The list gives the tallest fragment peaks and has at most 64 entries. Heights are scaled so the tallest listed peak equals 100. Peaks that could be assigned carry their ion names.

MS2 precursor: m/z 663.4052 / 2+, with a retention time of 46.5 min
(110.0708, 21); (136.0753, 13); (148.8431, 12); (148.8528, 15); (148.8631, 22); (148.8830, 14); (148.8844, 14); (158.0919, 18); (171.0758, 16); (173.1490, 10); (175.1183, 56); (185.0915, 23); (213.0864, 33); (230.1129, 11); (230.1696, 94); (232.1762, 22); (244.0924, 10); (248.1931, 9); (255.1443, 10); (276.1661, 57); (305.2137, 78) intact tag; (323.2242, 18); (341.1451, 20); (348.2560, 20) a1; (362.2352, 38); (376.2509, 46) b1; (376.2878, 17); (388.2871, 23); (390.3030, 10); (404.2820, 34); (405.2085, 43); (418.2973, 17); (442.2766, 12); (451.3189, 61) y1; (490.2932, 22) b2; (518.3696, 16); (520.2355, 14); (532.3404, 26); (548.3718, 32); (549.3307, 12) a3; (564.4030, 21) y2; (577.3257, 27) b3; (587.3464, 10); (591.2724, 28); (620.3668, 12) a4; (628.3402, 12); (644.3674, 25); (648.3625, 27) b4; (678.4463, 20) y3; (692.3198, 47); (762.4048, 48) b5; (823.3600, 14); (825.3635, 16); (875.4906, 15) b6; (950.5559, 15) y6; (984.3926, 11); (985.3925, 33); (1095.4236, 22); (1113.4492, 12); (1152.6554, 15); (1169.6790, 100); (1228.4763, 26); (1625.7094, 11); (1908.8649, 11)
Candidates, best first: {"[TMTpro]-ANSANLK[TMTpro]": "very strong"}
Modified residues: a TMTpro tag on the N-terminus and a TMTpro tag on K7
Calculated mass: 1324.7960 Da
Error: -0.1 ppm
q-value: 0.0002
Precursor neutral mass: 1324.796 Da
Order not fixed by the main ion series: none

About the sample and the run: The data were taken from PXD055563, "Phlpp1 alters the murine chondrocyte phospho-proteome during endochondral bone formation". Sampled organism(s): Mus musculus. Sample details: material: chondrocytes; extract: total protein (unenriched); fraction: 12. Peptides were produced with trypsin as the protease. The mass spectrometer used for acquisition was Orbitrap Fusion Lumos.